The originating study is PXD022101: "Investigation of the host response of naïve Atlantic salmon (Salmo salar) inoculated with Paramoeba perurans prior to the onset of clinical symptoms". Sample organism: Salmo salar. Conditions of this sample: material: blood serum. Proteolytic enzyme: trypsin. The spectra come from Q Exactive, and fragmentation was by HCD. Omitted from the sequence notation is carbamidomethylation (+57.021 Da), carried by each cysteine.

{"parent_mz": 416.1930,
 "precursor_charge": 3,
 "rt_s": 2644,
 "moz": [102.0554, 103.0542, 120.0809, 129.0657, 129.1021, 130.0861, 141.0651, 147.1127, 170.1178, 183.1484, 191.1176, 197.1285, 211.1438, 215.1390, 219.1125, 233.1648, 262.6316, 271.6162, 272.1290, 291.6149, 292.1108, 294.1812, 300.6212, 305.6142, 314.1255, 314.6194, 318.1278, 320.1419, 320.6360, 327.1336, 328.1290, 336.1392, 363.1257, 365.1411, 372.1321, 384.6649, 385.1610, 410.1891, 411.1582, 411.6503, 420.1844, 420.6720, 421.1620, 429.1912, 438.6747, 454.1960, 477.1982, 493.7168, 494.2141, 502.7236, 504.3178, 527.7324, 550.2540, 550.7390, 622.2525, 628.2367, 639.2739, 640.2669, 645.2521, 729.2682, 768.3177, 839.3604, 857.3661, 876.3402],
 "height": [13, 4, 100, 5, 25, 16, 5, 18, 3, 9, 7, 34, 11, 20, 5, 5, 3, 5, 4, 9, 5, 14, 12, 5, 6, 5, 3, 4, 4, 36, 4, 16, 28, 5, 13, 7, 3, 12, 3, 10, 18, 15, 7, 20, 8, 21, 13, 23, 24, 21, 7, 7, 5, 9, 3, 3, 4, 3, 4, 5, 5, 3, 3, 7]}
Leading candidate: ELFAEDPLFK plus a calcium ion in place of two protons (+37.947 Da), site not determined - 0.90
Organism: Salmo salar
Neutral mass: 1245.557 Da
Assignments: {"y1 +K": 147.1127, "y2 +F": 294.1812, "y4 +PL": 504.3178, "y7 +AE(+37.95)D": 857.3661, "y7++": 429.1912, "y8++ +F": 502.7236, "y1-H2O": 129.1021, "y1-NH3": 130.0861, "y6-H2O": 768.3177, "y6-H2O++": 384.6649, "y6-NH3++": 385.1610, "y7-H2O": 839.3604, "y7-H2O++": 420.1844, "y7-NH3++": 420.6720, "y8-H2O++": 493.7168, "y8-NH3++": 494.2141, "a1": 102.0554, "a2": 215.1390, "p-H2O+++": 410.1891, "int. PL-CO": 183.1484, "int. FA-CO": 191.1176, "int. PL": 211.1438, "int. FA": 219.1125, "immonium F": 120.0809}